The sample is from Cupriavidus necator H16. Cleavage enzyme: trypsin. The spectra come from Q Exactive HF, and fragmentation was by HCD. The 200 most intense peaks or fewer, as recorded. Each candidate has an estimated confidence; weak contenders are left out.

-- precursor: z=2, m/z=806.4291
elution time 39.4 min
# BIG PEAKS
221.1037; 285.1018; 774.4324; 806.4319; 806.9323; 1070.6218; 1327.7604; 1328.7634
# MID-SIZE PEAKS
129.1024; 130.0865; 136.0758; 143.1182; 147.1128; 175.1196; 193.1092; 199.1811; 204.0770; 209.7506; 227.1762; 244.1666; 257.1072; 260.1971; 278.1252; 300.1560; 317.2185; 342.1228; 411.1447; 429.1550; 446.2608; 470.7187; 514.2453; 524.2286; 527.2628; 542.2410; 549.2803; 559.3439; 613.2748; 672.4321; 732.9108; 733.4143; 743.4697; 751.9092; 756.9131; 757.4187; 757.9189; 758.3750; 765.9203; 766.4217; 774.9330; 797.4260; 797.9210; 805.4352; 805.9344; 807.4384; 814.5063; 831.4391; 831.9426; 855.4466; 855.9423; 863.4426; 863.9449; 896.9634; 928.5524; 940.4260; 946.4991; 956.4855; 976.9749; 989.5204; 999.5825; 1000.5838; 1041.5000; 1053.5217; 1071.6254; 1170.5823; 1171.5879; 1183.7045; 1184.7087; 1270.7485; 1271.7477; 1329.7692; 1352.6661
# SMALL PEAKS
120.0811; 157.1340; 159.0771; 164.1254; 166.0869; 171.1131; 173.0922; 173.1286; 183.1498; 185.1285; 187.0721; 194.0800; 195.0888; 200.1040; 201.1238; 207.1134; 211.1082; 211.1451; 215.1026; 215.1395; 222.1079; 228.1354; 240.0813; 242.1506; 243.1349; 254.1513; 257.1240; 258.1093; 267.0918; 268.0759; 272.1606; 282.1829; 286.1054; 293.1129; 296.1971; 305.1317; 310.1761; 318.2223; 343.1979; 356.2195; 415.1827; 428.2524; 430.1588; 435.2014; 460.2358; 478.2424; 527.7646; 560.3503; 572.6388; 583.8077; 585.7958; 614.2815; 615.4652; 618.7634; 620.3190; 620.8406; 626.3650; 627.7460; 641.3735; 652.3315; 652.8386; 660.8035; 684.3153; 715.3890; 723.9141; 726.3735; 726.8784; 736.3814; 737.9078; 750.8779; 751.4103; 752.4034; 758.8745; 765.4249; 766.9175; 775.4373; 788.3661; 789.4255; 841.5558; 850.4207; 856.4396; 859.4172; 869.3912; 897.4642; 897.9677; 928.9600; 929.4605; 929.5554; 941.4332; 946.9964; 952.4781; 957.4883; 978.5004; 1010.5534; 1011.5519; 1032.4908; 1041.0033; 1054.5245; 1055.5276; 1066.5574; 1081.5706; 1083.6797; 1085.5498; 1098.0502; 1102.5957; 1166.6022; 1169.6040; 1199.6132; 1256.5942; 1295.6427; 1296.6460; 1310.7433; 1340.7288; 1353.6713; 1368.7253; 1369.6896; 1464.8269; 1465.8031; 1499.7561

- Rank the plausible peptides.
  M(+15.99)HGSLAANAALLEGIK - secure, 99%

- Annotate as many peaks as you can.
  y1-H2O at 129.1024, y1-NH3 at 130.0865, int. GI-CO at 143.1182, y1 at 147.1128, int. LA-CO at 157.1340, int. EG-CO at 159.0771, int. GI at 171.1131, int. SL-CO at 173.1286, int. LA at 185.1285, int. EG at 187.0721, int. HG at 195.0888, int. LL-CO at 199.1811, int. SL at 201.1238, int. LE-CO at 215.1395, b2-CH4SO at 221.1037, b2-CH4SO+i at 222.1079, int. LL at 227.1762, int. LE at 243.1349, int. SLA-H2O at 254.1513, a2 at 257.1072, int. AAN at 257.1240, a2+i at 258.1093, y2 at 260.1971, b2-H2O at 267.0918, int. SLA at 272.1606, b3-CH4SO at 278.1252, b2 at 285.1018, b2+i at 286.1054, int. LEG at 300.1560, y3 at 317.2185, y3+i at 318.2223, b3 at 342.1228, int. SLAA at 343.1979, int. LLE at 356.2195, b4-H2O at 411.1447, y4-H2O at 428.2524, b4 at 429.1550, b4+i at 430.1588, b9(2+) at 435.2014, y4 at 446.2608, b10(2+) at 470.7187, b5-CH4SO at 478.2424, a5 at 514.2453, b5-H2O at 524.2286, b11(2+) at 527.2628, b11(2+)+i at 527.7646, b5 at 542.2410, b6-CH4SO at 549.2803, y5 at 559.3439, y5+i at 560.3503, b12(2+) at 583.8077, b6 at 613.2748, b6+i at 614.2815, b7-CH4SO at 620.3190, y6 at 672.4321, b7 at 684.3153, y15-H2O(2+) at 723.9141, y15(2+) at 732.9108, y15(2+)+i at 733.4143, y7 at 743.4697, prec-CH4SO(2+) at 774.4324, prec-CH4SO(2+)+i at 774.9330, prec-CH4SO(2+)+2i at 775.4373, prec-H2O(2+) at 797.4260, prec-H2O(2+)+i at 797.9210, prec(2+) at 806.4319, prec(2+)+i at 806.9323, prec(2+)+2i at 807.4384, y8 at 814.5063, b9 at 869.3912, y9 at 928.5524, y9+i at 929.5554, b10 at 940.4260, b10+i at 941.4332, b11-CH4SO at 989.5204, y10 at 999.5825, y10+i at 1000.5838, b11 at 1053.5217, b11+i at 1054.5245, b11+2i at 1055.5276, y11 at 1070.6218, y11+i at 1071.6254, b12-CH4SO at 1102.5957, b12 at 1166.6022, y12 at 1183.7045, y12+i at 1184.7087, y13 at 1270.7485, y13+i at 1271.7477, b13 at 1295.6427, b13+i at 1296.6460, y14-NH3 at 1310.7433, y14 at 1327.7604, y14+i at 1328.7634, y14+2i at 1329.7692, b14 at 1352.6661, b14+i at 1353.6713, y15 at 1464.8269

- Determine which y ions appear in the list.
  y1, y2, y3, y4, y5, y6, y7, y8, y9, y10, y11, y12, y13, y14 and y15.